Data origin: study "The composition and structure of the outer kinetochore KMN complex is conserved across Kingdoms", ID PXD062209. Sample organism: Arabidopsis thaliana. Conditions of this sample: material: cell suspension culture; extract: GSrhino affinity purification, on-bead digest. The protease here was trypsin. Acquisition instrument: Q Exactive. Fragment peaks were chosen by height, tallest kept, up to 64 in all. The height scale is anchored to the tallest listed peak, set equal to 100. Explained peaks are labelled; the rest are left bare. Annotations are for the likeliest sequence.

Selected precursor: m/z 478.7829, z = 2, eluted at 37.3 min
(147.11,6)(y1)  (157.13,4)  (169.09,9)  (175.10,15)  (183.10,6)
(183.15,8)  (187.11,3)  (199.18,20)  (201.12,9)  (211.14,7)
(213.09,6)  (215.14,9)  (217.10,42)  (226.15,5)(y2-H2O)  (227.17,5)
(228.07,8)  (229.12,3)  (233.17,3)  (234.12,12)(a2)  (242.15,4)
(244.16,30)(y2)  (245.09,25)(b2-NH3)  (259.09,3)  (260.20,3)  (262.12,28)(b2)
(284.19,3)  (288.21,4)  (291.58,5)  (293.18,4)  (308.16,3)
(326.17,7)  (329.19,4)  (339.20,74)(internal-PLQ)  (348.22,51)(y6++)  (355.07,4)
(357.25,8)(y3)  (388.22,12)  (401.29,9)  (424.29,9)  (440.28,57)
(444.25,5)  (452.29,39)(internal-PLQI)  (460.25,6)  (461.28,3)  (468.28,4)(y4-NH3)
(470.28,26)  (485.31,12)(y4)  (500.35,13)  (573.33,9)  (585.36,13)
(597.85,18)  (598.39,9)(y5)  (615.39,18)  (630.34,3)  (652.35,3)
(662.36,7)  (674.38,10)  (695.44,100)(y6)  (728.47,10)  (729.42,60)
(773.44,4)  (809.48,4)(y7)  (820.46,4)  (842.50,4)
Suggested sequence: FNPLQIPK (prob. 99%)
Elemental formula: C46H73N11O11
Calculated monoisotopic mass: 955.5491 Da
Intensity explained: 45%
Bond coverage: 7 of 7
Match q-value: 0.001
Order not fixed by the main ion series: none